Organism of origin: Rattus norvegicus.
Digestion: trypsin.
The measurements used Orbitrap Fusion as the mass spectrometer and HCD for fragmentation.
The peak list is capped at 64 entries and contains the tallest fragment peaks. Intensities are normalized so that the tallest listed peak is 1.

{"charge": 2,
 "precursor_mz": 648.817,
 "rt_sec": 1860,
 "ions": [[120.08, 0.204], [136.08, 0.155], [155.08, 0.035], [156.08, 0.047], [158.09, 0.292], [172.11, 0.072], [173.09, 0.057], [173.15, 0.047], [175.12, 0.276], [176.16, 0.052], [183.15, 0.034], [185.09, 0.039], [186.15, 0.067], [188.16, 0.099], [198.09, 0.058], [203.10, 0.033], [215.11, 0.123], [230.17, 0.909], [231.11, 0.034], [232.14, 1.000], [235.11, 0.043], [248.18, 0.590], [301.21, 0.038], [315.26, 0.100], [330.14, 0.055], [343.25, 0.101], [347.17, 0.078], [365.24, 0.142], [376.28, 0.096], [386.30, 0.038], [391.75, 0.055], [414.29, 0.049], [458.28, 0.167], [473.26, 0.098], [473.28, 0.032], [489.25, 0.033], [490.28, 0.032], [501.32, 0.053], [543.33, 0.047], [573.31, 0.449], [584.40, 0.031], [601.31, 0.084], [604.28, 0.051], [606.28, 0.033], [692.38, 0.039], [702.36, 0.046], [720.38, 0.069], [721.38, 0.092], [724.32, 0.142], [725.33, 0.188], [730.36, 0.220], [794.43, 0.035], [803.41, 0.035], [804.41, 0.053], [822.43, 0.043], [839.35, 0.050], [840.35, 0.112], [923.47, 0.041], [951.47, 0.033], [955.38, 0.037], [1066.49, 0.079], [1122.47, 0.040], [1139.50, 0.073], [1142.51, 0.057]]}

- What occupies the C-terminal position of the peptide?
  Arginine, written R.

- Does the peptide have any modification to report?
  Yes - a TMT 6/10/11-plex tag on the N-terminus.

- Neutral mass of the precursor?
  The calculation (m/z − 1.00728) × 2 returns 1295.619 Da.

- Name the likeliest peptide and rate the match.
  - [TMT6plex]-LDDFTEDGR: 99%

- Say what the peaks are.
  * 232.14 = y2
* 230.17 = cleaved tag
* 573.31 = b3
* 158.09 = y1-NH3
* 175.12 = y1
* 120.08 = immonium F
* 458.28 = b2
* 724.32 = y6
* 215.11 = y2-NH3
* 343.25 = b1
* 315.26 = a1
* 347.17 = y3
* 720.38 = b4
* 330.14 = y3-NH3
* 839.35 = y7
* 702.36 = b4-H2O
* 692.38 = a4
* 803.41 = b5-H2O